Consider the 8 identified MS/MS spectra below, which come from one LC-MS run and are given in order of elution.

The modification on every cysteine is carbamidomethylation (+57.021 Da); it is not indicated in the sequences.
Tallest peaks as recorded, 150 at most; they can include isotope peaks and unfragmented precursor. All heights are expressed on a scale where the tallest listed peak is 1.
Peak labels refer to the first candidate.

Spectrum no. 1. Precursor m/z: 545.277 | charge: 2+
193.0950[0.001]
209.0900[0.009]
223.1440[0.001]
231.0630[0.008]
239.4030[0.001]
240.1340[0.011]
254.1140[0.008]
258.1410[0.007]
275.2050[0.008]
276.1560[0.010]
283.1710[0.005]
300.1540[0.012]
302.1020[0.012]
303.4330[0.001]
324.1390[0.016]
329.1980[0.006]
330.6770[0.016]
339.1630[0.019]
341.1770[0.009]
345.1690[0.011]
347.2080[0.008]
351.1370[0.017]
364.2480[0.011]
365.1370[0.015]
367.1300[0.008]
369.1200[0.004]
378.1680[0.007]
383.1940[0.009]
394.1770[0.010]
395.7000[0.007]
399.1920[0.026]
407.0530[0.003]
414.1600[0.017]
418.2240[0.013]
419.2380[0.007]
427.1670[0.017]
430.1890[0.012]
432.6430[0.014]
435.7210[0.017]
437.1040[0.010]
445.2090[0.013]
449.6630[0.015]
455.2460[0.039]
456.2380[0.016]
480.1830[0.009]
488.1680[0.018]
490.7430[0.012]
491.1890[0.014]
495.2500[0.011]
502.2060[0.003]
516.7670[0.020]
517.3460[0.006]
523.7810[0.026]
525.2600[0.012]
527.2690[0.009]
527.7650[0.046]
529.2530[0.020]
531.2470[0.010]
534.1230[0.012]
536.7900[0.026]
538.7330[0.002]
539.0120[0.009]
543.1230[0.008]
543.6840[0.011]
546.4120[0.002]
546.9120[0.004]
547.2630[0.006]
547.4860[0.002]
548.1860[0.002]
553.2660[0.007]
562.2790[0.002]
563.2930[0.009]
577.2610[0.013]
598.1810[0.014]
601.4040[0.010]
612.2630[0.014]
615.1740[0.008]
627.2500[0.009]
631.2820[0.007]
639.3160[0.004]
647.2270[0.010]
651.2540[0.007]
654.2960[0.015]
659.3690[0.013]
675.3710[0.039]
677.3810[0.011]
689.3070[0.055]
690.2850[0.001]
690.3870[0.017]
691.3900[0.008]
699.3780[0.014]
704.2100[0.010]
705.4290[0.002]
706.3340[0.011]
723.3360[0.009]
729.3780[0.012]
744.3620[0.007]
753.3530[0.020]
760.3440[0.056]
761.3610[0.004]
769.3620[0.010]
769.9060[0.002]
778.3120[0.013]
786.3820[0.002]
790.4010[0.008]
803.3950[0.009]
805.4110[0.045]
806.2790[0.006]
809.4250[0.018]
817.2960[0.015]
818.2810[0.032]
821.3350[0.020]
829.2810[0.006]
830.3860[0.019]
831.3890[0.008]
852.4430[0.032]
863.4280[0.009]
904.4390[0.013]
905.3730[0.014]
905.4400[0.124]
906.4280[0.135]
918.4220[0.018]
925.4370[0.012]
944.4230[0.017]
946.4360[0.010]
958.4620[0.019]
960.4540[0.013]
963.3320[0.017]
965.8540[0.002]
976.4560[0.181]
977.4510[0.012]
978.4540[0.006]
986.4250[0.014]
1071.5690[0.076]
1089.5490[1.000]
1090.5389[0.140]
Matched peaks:
  276.1560 y2+ +EK
  418.2240 y4+ +AA
  547.2630 y5+ +E
  675.3710 y6+ +K
  790.4010 y7+ +D
  395.7000 y7++
  976.4560 y9+ +AD
  300.1540 b3+ +LAD
  258.1410 y2-H2O+
  529.2530 y5-H2O+
  958.4620 y9-H2O+
  525.2600 b5-H2O+
  399.1920 b8-NH3++
  925.4370 b9-H2O+
  1089.5490 parent+
  977.4510 y9+ isotope
  978.4540 y9+ 2nd isotope
Leading candidate: LADDKEAAEK [very likely]

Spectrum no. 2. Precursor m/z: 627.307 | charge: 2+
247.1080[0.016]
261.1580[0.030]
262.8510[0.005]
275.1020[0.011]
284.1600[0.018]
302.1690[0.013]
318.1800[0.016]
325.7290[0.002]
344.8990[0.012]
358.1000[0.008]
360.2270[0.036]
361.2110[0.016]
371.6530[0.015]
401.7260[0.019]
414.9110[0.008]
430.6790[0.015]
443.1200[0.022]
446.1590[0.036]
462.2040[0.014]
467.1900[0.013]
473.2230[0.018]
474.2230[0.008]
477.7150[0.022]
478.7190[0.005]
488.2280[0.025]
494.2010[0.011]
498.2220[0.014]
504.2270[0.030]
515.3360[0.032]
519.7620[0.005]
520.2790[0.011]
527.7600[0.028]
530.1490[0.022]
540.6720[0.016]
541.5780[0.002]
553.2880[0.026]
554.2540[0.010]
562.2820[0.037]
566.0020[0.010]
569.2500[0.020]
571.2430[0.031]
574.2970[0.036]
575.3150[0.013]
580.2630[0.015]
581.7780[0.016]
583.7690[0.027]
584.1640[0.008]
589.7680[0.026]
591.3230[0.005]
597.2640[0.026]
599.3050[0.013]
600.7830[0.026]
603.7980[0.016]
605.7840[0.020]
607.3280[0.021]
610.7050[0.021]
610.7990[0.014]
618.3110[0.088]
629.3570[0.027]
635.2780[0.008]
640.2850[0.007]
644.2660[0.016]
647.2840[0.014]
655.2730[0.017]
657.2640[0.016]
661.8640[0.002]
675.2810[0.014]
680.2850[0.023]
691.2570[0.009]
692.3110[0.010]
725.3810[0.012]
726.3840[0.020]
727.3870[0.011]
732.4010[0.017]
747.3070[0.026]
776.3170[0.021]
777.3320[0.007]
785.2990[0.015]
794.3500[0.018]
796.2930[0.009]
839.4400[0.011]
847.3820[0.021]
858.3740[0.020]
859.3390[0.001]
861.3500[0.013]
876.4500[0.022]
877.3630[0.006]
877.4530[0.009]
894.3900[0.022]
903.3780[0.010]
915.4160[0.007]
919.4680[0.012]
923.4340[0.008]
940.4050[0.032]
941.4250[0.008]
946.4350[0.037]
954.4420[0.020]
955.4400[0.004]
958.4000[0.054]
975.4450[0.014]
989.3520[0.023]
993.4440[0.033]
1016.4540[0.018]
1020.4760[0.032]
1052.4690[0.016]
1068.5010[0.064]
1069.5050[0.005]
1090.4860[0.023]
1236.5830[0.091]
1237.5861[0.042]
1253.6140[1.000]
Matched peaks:
  261.1580 y2+ +NK
  360.2270 y3+ +V
  725.3810 y6+ +YTT
  839.4400 y7+ +N
  954.4420 y8+ +D
  1068.5010 y9+ +N
  692.3110 b6+
  894.3900 b8+ +TT
  993.4440 b9+ +V
  554.2540 b10++ +N
  675.2810 b6-NH3+
  776.3170 b7-NH3+
  877.3630 b8-NH3+
  975.4450 b9-H2O+
  488.2280 b9-H2O++
  1090.4860 b10-NH3+
  618.3110 parent-H2O++
  1253.6140 parent+
  955.4400 y8+ isotope
  1069.5050 y9+ isotope
Leading candidate: GKNDNYTTVNK [near certain]

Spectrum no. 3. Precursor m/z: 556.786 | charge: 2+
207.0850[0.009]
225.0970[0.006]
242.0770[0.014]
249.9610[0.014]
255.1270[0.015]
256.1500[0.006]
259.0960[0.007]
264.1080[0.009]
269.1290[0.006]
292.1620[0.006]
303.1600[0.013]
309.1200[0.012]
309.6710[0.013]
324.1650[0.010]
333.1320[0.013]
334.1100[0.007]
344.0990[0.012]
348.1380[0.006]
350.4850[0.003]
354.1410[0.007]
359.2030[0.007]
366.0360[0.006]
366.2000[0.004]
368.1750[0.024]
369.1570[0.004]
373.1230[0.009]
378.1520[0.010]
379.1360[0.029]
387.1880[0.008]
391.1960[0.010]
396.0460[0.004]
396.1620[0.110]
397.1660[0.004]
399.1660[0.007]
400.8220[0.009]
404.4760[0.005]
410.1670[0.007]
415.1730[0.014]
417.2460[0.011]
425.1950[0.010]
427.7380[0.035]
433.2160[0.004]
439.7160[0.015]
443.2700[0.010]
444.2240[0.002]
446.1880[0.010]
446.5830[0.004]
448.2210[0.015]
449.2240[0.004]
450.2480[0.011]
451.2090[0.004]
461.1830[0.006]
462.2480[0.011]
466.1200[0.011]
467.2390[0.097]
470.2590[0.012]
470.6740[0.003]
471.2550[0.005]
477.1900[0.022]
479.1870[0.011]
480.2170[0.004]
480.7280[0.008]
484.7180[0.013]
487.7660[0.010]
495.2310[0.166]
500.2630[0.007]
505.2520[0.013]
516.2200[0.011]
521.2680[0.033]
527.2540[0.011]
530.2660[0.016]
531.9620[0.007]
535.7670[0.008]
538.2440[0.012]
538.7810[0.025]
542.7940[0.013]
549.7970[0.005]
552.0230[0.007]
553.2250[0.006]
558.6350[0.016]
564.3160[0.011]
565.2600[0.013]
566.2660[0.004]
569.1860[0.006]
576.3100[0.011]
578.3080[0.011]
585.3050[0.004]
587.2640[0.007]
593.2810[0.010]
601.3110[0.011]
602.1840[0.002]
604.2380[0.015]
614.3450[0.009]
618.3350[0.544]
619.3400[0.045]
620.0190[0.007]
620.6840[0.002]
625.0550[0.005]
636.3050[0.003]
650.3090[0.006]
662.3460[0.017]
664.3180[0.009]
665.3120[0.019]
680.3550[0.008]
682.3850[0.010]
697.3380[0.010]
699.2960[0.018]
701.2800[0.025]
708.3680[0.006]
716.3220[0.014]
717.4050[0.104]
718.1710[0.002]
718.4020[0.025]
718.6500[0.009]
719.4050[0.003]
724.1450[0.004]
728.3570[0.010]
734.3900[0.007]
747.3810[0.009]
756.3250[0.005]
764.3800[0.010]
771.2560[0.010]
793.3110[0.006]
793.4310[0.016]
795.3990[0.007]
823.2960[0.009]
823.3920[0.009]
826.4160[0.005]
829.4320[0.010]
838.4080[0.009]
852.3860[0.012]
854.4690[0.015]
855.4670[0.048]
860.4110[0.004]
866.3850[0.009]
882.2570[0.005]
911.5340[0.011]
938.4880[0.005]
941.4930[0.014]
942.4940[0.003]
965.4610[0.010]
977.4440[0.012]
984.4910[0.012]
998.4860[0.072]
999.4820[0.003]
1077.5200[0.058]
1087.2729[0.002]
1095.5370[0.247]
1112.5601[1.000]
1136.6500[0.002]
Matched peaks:
  450.2480 y3+ +FQR
  618.3350 y5+ +PA
  309.6710 y5++
  717.4050 y6+ +V
  359.2030 y6++
  854.4690 y7+ +H
  427.7380 y7++
  941.4930 y8+ +S
  471.2550 y8++
  396.1620 b4+
  495.2310 b5+ +V
  433.2160 y3-NH3+
  601.3110 y5-NH3+
  462.2480 y8-H2O++
  242.0770 b3-NH3+
  378.1520 b4-H2O+
  379.1360 b4-NH3+
  467.2390 a5+
  1112.5601 parent+
  324.1650 internal SHV
  444.2240 internal PAFQ
  397.1660 b4+ isotope
  619.3400 y5+ isotope
  718.4020 y6+ isotope
  719.4050 y6+ 2nd isotope
  942.4940 y8+ isotope
Leading candidate: NGSHVPAFQR [near certain]

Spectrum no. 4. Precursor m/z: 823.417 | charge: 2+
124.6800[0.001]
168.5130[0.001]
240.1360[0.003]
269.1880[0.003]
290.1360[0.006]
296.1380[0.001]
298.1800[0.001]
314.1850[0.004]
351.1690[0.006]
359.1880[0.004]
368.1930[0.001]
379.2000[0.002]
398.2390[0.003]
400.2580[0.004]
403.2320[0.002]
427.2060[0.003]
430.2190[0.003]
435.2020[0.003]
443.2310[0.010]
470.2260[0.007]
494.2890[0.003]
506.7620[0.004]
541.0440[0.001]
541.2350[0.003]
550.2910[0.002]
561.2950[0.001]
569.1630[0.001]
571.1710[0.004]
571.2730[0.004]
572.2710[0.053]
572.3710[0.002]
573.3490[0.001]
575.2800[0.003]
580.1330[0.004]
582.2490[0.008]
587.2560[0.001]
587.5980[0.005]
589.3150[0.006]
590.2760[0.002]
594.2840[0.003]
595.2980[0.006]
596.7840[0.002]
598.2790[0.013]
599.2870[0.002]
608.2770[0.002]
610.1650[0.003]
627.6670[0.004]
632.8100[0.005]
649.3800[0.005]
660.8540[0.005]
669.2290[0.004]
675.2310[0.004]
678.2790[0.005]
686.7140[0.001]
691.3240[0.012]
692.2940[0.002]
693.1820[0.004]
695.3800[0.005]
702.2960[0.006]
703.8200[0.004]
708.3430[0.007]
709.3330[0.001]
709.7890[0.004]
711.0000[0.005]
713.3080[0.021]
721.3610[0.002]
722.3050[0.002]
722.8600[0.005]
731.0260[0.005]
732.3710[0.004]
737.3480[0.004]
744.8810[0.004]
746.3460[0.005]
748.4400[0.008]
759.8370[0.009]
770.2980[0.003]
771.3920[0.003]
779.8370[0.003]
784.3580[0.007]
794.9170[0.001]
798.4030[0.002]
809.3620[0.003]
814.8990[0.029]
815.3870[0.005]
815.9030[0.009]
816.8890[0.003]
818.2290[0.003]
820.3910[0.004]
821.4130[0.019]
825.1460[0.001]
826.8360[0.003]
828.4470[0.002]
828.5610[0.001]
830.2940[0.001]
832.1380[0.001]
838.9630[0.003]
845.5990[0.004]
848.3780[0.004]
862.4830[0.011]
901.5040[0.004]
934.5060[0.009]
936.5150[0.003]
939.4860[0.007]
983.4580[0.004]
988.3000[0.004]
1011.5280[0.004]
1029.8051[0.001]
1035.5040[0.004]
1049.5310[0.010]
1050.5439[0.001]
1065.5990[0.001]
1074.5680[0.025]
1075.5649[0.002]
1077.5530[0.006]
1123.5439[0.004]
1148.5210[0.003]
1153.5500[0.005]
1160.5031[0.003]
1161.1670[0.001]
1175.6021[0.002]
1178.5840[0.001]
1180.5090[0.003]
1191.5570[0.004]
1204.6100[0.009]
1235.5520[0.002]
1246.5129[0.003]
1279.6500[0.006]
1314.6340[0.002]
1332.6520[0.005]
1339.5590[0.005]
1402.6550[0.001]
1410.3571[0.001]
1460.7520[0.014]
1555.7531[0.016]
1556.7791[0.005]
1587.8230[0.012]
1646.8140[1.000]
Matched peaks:
  403.2320 y3+ +IDR
  649.3800 y5+ +VF
  748.4400 y6+ +V
  862.4830 y7+ +N
  1074.5680 y9+ +PD
  1332.6520 y11+ +EE
  1460.7520 y12+ +K
  314.1850 b3+ +NAK
  443.2310 b4+ +E
  572.2710 b5+ +E
  784.3580 b7+ +PD
  1314.6340 y11-H2O+
  814.8990 parent-NH3++
  1075.5649 y9+ isotope
Leading candidate: NAKEEPDNVVFIDR [very likely]

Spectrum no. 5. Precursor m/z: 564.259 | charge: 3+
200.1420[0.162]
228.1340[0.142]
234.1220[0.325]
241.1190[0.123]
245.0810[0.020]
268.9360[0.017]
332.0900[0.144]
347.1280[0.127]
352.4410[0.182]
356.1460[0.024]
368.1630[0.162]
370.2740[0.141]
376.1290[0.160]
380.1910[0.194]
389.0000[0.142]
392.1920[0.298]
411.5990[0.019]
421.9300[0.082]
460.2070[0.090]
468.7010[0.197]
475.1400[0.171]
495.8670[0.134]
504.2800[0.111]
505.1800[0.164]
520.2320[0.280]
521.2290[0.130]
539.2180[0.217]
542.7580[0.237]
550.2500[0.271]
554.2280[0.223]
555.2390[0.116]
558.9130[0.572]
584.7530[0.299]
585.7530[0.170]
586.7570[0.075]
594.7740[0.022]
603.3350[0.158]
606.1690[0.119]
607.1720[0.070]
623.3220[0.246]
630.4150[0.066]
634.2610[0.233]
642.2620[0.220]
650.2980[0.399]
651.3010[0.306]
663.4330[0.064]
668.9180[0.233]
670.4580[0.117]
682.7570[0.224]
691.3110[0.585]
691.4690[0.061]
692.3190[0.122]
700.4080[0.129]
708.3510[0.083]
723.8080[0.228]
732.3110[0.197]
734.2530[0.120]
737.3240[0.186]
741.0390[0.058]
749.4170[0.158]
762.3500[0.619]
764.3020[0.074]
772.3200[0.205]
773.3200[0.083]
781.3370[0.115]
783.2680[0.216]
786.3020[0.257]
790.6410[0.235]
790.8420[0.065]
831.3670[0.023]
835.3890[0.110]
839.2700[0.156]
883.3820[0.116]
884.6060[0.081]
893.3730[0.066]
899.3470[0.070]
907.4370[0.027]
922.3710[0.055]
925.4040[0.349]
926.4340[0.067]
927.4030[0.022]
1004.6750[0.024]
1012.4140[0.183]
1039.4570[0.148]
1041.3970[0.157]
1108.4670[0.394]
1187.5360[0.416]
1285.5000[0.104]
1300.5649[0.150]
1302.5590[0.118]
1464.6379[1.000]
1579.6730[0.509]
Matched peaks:
  691.3110 y5+
  762.3500 y6+ +A
  925.4040 y7+ +Y
  1039.4570 y8+ +N
  520.2320 y8++
  732.3110 y11++ +YNF
  228.1340 b2+ +LN
  1300.5649 b10+
  584.7530 y9-H2O++
  642.2620 y10-NH3++
  723.8080 y11-NH3++
  764.3020 b12-NH3++
  200.1420 a2+
  692.3190 y5+ isotope
Leading candidate: LNYNFNYAHYDEK [near certain]

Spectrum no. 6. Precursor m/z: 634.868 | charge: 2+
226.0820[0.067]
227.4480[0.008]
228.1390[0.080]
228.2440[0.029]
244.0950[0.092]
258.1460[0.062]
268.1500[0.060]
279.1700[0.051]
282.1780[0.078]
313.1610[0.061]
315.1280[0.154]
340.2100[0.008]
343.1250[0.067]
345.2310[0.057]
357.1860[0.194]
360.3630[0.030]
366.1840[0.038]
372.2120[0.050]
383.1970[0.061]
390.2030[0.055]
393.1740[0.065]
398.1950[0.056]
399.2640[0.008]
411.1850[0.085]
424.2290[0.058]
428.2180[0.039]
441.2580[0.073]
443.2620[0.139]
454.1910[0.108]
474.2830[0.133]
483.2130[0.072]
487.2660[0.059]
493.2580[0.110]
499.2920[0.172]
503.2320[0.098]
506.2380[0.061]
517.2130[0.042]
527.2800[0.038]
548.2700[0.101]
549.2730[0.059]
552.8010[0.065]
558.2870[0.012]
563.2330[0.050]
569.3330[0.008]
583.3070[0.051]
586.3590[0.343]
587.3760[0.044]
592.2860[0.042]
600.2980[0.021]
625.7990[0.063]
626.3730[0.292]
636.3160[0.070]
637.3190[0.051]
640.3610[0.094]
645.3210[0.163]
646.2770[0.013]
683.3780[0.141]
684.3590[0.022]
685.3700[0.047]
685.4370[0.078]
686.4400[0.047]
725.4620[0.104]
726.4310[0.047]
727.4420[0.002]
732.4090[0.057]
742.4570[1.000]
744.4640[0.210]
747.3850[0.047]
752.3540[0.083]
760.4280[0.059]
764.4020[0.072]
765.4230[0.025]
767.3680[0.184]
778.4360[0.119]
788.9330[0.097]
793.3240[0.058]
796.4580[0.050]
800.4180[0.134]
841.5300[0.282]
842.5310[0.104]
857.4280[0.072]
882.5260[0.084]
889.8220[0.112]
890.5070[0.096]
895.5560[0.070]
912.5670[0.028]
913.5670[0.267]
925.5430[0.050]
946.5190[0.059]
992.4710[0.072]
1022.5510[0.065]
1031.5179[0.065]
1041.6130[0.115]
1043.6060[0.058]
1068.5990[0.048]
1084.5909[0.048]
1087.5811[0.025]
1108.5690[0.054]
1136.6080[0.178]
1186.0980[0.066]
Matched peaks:
  586.3590 y5+
  685.4370 y6+ +V
  742.4570 y7+ +G
  841.5300 y8+ +V
  912.5670 y9+ +A
  1041.6130 y10+ +E
  228.1390 b2+ +LN
  428.2180 b4+ +EA
  527.2800 b5+ +V
  683.3780 b7+ +GV
  796.4580 b8+ +L
  569.3330 y5-NH3+
  895.5560 y9-NH3+
  411.1850 b4-NH3+
  778.4360 b8-H2O+
  499.2920 a5+
  686.4400 y6+ isotope
  842.5310 y8+ isotope
Leading candidate: LNEAVGVLNALR [near certain]

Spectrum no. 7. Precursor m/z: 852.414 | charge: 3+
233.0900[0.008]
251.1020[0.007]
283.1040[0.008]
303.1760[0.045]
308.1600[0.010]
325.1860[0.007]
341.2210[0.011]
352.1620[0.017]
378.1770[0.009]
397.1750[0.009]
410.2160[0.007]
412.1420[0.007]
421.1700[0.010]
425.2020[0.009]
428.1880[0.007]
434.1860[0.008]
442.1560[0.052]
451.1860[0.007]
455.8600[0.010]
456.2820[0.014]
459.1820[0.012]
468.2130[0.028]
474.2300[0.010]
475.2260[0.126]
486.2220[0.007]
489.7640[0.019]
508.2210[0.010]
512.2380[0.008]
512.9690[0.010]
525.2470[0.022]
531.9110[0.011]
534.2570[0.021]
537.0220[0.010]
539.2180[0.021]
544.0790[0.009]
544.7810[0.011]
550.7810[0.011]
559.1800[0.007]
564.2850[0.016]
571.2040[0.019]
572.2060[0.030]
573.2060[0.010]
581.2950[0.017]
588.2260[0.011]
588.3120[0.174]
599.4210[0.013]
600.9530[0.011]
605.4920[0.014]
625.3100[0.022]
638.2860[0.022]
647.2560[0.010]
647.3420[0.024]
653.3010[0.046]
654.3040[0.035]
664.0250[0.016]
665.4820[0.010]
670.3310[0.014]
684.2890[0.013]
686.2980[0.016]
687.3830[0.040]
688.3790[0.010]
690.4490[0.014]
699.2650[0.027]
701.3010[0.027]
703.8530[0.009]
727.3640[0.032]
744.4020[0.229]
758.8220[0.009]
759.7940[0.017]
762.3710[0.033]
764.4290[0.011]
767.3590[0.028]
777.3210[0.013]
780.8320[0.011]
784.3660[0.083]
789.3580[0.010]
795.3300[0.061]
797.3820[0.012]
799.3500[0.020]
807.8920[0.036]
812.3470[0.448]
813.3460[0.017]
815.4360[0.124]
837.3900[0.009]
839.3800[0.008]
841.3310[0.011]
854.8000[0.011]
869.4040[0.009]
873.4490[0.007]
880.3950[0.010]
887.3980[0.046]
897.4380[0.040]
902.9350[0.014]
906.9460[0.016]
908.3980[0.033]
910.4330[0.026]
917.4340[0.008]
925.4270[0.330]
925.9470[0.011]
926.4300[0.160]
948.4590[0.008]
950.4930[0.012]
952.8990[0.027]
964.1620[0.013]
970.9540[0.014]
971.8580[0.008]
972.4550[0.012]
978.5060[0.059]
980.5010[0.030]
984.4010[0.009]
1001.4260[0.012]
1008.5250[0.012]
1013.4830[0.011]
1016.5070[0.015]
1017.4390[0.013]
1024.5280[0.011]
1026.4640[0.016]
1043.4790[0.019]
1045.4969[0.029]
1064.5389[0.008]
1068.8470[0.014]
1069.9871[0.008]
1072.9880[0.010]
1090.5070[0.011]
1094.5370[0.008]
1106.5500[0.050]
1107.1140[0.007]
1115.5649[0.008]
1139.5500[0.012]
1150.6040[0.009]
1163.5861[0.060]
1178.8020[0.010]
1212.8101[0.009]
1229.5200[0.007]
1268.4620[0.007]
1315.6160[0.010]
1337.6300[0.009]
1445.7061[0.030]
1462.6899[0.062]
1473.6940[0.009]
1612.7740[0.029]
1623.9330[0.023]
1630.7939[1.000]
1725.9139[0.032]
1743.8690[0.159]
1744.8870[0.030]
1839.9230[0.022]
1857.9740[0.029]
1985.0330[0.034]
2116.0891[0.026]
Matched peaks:
  303.1760 y2+ +QR
  475.2260 y4+ +GD
  588.3120 y5+ +L
  687.3830 y6+ +V
  744.4020 y7+ +G
  815.4360 y8+ +A
  978.5060 y9+ +Y
  1106.5500 y10+ +Q
  1163.5861 y11+ +G
  1462.6899 y15+
  767.3590 y16++ +A
  1630.7939 y17+ +P
  1743.8690 y18+ +L
  1985.0330 y20+ +QL
  442.1560 b3+ +DYY
  571.2040 b4+ +E
  699.2650 b5+ +Q
  812.3470 b6+ +L
  925.4270 b7+ +L
  727.3640 y7-NH3+
  544.7810 y10-H2O++
  1445.7061 y15-NH3+
  1612.7740 y17-H2O+
  1839.9230 y19-NH3+
  795.3300 b6-NH3+
  908.3980 b7-NH3+
  251.1020 a2+
  897.4380 a7+
  341.2210 internal AGVL
  421.1700 internal YEQ
  534.2570 internal YEQL
  813.3460 b6+ isotope
  926.4300 b7+ isotope
  1744.8870 y18+ isotope
Leading candidate: DYYEQLLPAGGNAGQYAGVLGDQR [near certain]

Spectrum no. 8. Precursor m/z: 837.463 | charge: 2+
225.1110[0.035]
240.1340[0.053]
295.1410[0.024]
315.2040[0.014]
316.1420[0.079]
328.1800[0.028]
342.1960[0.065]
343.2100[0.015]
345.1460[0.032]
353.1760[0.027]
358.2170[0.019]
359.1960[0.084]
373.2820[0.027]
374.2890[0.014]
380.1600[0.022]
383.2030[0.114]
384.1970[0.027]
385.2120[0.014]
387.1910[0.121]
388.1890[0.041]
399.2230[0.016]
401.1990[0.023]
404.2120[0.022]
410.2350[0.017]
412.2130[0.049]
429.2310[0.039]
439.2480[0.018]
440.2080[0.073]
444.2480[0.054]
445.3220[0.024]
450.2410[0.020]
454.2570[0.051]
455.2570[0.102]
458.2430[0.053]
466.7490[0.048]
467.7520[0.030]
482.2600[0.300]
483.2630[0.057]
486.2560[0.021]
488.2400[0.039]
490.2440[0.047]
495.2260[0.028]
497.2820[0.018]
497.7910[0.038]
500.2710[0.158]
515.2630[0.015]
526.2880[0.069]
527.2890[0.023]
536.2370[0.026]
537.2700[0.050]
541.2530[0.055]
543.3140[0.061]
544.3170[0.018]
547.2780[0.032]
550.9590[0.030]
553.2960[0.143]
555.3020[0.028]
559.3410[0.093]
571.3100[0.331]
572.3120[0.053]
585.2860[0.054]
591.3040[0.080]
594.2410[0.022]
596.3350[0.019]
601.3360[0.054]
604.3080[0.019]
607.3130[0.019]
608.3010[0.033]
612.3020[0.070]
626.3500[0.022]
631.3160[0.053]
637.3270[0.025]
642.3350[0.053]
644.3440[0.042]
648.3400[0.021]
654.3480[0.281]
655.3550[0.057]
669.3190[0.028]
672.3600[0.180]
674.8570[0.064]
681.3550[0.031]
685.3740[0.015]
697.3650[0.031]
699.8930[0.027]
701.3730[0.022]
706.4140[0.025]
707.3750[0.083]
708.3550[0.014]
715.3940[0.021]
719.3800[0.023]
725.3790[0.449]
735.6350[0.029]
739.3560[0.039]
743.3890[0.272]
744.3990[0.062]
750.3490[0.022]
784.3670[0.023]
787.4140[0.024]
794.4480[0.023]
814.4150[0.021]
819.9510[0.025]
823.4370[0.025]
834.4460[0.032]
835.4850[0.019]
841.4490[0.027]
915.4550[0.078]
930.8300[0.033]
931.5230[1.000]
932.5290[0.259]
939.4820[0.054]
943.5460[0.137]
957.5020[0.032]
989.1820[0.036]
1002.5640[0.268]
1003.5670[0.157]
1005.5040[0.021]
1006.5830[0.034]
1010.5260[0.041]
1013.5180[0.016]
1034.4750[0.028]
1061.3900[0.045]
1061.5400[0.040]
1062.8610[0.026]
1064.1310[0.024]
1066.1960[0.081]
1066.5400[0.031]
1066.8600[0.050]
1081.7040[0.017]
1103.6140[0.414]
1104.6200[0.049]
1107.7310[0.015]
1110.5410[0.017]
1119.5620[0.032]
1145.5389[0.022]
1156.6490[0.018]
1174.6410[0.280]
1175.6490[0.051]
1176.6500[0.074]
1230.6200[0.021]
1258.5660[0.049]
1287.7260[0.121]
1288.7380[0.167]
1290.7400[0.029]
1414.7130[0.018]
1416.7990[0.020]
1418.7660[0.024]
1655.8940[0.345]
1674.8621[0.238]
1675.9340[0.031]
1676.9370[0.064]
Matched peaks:
  373.2820 y3+ +IIK
  559.3410 y5+ +DA
  706.4140 y6+ +F
  931.5230 y8+ +PQ
  1002.5640 y9+ +A
  1103.6140 y10+ +T
  1174.6410 y11+ +A
  1287.7260 y12+ +L
  1416.7990 y13+ +E
  387.1910 b4+
  500.2710 b5+ +L
  571.3100 b6+ +A
  672.3600 b7+ +T
  743.3890 b8+ +A
  1230.6200 b12+
  1414.7130 b14+ +AI
  543.3140 y10-H2O++
  1156.6490 y11-H2O+
  699.8930 y13-H2O++
  240.1340 b3-H2O+
  482.2600 b5-H2O+
  553.2960 b6-H2O+
  654.3480 b7-H2O+
  725.3790 b8-H2O+
  715.3940 a8+
  374.2890 y3+ isotope
  483.2630 b5-H2O+ isotope
  572.3120 b6+ isotope
  655.3550 b7-H2O+ isotope
  744.3990 b8+ isotope
  932.5290 y8+ isotope
  1003.5670 y9+ isotope
  1104.6200 y10+ isotope
  1175.6490 y11+ isotope
  1176.6500 y11+ 2nd isotope
  1288.7380 y12+ isotope
Leading candidate: ASVELATAPQFDAIIK [near certain]

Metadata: The biological source of the sample is Flavobacterium johnsoniae. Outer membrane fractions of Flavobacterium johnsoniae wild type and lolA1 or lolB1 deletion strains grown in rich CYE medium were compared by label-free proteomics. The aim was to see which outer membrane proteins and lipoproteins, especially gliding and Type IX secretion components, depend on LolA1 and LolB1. Membranes pelleted by ultracentrifugation, inner membrane solubilized with N-lauroylsarcosine; FASP trypsin digestion; nanoElute2 60 min gradient, C18 25 cm column; timsTOF Pro PASEF; PEAKS label-free quantification. Proteins were subjected to digestion with trypsin. Instrument used: timsTOF Pro.